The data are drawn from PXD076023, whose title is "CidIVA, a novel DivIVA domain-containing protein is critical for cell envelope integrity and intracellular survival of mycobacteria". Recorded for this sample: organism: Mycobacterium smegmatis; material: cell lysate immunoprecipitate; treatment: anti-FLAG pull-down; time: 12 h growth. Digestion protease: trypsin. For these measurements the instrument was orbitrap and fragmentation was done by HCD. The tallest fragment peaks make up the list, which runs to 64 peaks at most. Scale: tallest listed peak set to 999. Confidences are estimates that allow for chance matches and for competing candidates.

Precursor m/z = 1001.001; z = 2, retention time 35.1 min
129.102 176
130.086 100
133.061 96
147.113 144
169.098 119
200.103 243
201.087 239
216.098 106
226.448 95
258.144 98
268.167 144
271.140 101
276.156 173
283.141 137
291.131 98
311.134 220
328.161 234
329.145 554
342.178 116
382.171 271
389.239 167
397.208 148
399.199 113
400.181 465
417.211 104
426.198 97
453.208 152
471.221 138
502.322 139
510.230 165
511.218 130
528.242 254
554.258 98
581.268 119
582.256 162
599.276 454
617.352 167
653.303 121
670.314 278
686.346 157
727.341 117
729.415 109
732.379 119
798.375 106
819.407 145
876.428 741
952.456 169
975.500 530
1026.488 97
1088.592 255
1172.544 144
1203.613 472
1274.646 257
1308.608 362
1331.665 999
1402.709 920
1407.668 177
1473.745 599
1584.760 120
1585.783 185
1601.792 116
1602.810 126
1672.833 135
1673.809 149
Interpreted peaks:
147.113 y1 +K
276.156 y2 +E
389.239 y3 +I
502.322 y4 +L
617.352 y5 +D
732.379 y6 +D
819.407 y7 +S
876.428 y8 +G
975.500 y9 +V
1088.592 y10 +I
1203.613 y11 +D
1274.646 y12 +A
1331.665 y13 +G
1402.709 y14 +A
1473.745 y15 +A
1601.792 y16 +Q
1672.833 y17 +A
201.087 b2 +AE
329.145 b3 +Q
400.181 b4 +A
528.242 b5 +Q
599.276 b6 +A
670.314 b7 +A
727.341 b8 +G
798.375 b9 +A
1026.488 b11 +DI
129.102 y1-H2O
130.086 y1-NH3
258.144 y2-H2O
1584.760 y16-NH3
311.134 b3-H2O
382.171 b4-H2O
510.230 b5-H2O
511.218 b5-NH3
581.268 b6-H2O
582.256 b6-NH3
200.103 internal-QA
271.140 internal-AQA
328.161 internal-QAQ
342.178 internal-AQAA
399.199 internal-QAQA
1602.810 y16 iso1
What it could be:
1. AEQAQAAGADIVGSDDLIEK: 90%
PTMs: none | Chemical formula: C83H137N23O34 | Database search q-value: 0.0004 | Order taken from the database: A1-E2